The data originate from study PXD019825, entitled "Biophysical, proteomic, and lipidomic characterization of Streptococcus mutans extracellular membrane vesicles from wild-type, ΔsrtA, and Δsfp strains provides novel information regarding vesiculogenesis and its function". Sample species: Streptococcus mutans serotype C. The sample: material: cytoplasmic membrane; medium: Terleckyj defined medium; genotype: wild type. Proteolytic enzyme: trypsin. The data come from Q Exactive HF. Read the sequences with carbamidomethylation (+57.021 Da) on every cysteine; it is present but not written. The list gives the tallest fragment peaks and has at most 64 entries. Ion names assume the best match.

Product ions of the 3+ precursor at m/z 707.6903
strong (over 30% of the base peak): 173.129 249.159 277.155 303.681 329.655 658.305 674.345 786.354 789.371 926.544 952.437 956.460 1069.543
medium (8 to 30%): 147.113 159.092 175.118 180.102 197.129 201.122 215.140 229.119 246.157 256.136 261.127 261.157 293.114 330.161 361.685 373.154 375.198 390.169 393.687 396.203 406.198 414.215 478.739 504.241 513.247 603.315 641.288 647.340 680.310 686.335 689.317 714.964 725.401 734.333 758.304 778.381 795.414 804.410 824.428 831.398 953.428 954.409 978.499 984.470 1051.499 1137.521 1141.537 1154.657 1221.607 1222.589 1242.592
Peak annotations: y_1+ (147.113); y_2+ (261.157); y_3+ (375.198); y_4+ (504.241); y_5+ (603.315); y_6+ (674.345); y_7+ (789.371); y_8+ (952.437); y_9+ (1051.499); y_11+ (1221.607); b_3+ (414.215); b_4++ (256.136); b_5+ (658.305); b_5++ (329.655); b_6+ (786.354); b_6++ (393.687); b_8+ (956.460); b_8++ (478.739); b_9+ (1069.543); b_3-H2O+ (396.203); internal-PM(+15.99)Q (373.154)
Best match: HIYPM(+15.99)QIGLVYDAVENNK via the M+1 peak
Assignment confidence: 0.90
Next best: -
Chemical formula: C95H146N24O29S
Monoisotopic mass: 2119.0408 Da
Share of listed intensity explained: 40%
Backbone bonds with an ion: 15 of 17